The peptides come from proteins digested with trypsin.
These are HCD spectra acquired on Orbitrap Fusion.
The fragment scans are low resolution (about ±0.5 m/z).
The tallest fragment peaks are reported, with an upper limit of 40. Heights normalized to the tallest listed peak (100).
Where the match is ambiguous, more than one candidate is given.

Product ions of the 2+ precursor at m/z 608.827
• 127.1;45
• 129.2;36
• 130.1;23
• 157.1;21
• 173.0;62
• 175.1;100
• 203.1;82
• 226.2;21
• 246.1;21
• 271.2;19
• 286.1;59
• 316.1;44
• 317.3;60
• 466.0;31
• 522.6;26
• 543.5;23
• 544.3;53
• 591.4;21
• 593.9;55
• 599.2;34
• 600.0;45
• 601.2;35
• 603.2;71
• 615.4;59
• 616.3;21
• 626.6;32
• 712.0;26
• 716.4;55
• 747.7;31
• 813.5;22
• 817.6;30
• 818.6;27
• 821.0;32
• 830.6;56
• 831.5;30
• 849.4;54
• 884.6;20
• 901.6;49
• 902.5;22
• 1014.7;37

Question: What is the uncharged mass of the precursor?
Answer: 1215.639 Da; that is (m/z − 1.00728) times 2.

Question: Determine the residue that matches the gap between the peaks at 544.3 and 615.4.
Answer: The observed gap, 71.1, agrees with the residue mass of alanine (A), 71.0.

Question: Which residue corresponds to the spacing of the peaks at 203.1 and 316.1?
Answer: They sit 113.0 apart, and that matches leucine or isoleucine (L/I) (residue mass 113.1).

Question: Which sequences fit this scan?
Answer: AMLANTAQVAAR [99%]

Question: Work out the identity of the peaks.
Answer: 157.1 y1-H2O; 175.1 y1 or a2; 203.1 b2; 246.1 y2; 316.1 b3; 317.3 y3; 544.3 y5; 600.0 parent-H2O 2+; 615.4 y6; 616.3 y6 isotope; 716.4 y7; 813.5 y8-NH3; 830.6 y8; 831.5 y8 isotope; 884.6 y9-NH3; 901.6 y9; 902.5 y9 isotope; 1014.7 y10